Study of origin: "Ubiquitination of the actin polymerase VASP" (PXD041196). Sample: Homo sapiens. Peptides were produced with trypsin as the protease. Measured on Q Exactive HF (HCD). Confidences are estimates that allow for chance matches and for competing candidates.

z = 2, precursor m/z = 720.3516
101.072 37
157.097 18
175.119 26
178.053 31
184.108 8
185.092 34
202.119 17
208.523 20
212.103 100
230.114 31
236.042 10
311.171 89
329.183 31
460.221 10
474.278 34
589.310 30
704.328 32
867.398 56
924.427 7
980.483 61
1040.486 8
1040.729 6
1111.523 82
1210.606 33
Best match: (cam)-ATVMLYDDGNKR
Probability correct: 0.70
Precursor neutral mass: 1438.689 Da
Peaks accounted for:
101.072 37 a1+
157.097 18 ?
175.119 26 y1+
178.053 31 ?
184.108 8 ?
185.092 34 ?
202.119 17 a2+
208.523 20 ?
212.103 100 b2-H2O+
230.114 31 b2+
236.042 10 ?
311.171 89 b3-H2O+
329.183 31 b3+
460.221 10 b4+
474.278 34 y4+
589.310 30 y5+
704.328 32 y6+
867.398 56 y7+
924.427 7 ?
980.483 61 y8+
1040.486 8 ?
1040.729 6 ?
1111.523 82 y9+
1210.606 33 y10+